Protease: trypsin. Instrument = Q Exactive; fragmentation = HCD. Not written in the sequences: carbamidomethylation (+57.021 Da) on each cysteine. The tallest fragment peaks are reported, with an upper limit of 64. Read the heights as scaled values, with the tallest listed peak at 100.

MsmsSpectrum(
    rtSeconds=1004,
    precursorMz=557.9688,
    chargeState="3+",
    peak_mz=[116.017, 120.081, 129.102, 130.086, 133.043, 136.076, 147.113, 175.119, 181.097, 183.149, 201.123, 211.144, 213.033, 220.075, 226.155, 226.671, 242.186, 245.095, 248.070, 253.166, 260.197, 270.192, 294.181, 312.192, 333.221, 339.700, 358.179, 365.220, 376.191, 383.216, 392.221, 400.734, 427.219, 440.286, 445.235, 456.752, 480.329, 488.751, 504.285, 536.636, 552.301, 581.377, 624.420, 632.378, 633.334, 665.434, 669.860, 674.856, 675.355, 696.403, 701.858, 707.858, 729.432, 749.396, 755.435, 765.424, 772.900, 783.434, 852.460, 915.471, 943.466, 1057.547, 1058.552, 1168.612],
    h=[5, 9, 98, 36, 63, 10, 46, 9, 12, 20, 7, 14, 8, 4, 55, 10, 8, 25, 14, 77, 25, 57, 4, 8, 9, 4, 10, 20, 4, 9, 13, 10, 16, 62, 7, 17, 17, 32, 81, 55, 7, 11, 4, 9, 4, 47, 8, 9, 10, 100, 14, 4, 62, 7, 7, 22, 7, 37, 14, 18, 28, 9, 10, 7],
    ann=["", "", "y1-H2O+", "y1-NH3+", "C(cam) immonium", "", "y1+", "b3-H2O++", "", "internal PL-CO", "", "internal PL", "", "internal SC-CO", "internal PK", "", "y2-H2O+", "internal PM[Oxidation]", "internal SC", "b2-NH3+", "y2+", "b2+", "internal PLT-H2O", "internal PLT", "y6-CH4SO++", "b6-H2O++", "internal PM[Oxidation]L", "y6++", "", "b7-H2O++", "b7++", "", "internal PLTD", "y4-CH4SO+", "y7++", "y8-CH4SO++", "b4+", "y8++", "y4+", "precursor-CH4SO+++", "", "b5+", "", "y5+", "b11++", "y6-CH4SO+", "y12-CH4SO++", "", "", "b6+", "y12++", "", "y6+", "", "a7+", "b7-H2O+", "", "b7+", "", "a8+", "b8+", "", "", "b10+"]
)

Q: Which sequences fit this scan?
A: LRPLTDSCPKPM[Oxidation]LK (0.99)